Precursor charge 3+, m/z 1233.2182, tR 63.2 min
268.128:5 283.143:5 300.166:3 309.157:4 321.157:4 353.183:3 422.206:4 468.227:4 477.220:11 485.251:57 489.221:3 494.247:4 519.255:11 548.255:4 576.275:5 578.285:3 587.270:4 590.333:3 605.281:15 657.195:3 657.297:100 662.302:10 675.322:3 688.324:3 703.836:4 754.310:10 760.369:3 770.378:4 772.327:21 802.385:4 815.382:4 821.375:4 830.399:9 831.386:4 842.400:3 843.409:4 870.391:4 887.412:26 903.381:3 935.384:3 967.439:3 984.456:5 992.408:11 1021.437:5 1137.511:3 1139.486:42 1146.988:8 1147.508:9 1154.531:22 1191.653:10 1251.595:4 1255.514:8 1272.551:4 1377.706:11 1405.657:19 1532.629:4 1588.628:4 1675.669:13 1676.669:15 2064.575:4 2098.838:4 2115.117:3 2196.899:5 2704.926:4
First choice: GPQGHQGPAGPP(ox)GPPGPPGPP(ox)GVSGGGYDFGYDGDFYR (confidence 60%) or GPQGHQGPAGPP(ox)GPPGPP(ox)GPPGVSGGGYDFGYDGDFYR (confidence 5%) or other (confidence 35%)
These differ only in where the modification sits.
Observed mass: 3696.633 Da
Assigned peaks, taking the likeliest candidate:
268.128 5 internal GPP(ox)
283.143 5 b3
300.166 3 unassigned
309.157 4 internal GPPG
321.157 4 y2-NH3
353.183 3 unassigned
422.206 4 internal P(ox)GPPG
468.227 4 y3-NH3
477.220 11 b5
485.251 57 y3
489.221 3 unassigned
494.247 4 unassigned
519.255 11 internal PP(ox)GPPG
548.255 4 internal PQGHQ
576.275 5 unassigned
578.285 3 unassigned
587.270 4 b6-H2O
590.333 3 unassigned
605.281 15 b6
657.195 3 unassigned
657.297 100 y5
662.302 10 b7
675.322 3 unassigned
688.324 3 unassigned
703.836 4 unassigned
754.310 10 y6-H2O
760.369 3 unassigned
770.378 4 unassigned
772.327 21 y6
802.385 4 unassigned
815.382 4 unassigned
821.375 4 unassigned
830.399 9 b9
831.386 4 unassigned
842.400 3 unassigned
843.409 4 unassigned
870.391 4 b10-NH3
887.412 26 b10
903.381 3 unassigned
935.384 3 y7
967.439 3 b11-NH3
984.456 5 b11
992.408 11 y8
1021.437 5 y19^2
1137.511 3 b13-NH3
1139.486 42 y9
1146.988 8 y22^2
1147.508 9 unassigned
1154.531 22 b13
1191.653 10 unassigned
1251.595 4 b14
1255.514 8 unassigned
1272.551 4 y25^2
1377.706 11 unassigned
1405.657 19 b16
1532.629 4 unassigned
1588.628 4 y14
1675.669 13 y15
1676.669 15 y15 13C
2064.575 4 unassigned
2098.838 4 y20
2115.117 3 unassigned
2196.899 5 unassigned
2704.926 4 unassigned

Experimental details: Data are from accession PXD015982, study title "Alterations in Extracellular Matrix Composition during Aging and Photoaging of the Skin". Sample from Homo sapiens. Sample conditions: material: skin, hip; extract: insoluble ECM fraction (CNBr digest). Protease: trypsin. Spectra were acquired by HCD fragmentation; the instrument was LTQ Orbitrap Velos.